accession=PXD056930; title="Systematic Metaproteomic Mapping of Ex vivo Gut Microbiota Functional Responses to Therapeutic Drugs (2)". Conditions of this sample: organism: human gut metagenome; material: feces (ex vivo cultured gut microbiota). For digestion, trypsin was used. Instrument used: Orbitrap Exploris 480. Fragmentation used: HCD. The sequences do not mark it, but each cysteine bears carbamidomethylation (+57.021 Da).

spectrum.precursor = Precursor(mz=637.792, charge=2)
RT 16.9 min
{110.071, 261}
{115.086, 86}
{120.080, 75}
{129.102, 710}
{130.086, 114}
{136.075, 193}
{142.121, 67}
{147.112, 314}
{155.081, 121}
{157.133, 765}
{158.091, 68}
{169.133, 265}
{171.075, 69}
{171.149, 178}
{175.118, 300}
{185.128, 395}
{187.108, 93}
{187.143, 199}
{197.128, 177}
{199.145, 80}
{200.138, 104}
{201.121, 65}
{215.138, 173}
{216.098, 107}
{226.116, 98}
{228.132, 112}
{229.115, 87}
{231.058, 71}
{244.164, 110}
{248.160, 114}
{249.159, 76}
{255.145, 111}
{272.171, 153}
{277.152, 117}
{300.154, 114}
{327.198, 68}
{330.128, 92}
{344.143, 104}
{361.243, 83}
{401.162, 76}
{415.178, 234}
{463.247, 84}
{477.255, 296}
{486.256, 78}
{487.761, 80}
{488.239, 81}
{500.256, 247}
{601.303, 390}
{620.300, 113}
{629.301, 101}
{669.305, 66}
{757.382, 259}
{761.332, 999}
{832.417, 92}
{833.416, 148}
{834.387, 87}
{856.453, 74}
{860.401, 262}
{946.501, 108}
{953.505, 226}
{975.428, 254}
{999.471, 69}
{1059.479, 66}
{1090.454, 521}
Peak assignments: a2 = 157.13, y1-NH3 = 158.09, y1 = 175.12, b2 = 185.13, int(LD-CO) = 201.12, int(TGG) = 216.10, int(LD) = 229.12, int(DD) = 231.06, y2-NH3 = 255.15, y2 = 272.17, b3 = 300.15, int(DDV) = 330.13, int(LDD) = 344.14, b4 = 415.18, y5 = 500.26, y6 = 601.30, y7 = 761.33, y8 = 860.40, y9 = 975.43, y10 = 1090.45
Best match: ALDDVCTGGNPR
Probability: 99%
Formula: C50H83N17O20S
Bonds covered: 8 of 11
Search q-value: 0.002
Precursor neutral mass: 1273.569 Da
Specificity: one end was not made by the enzyme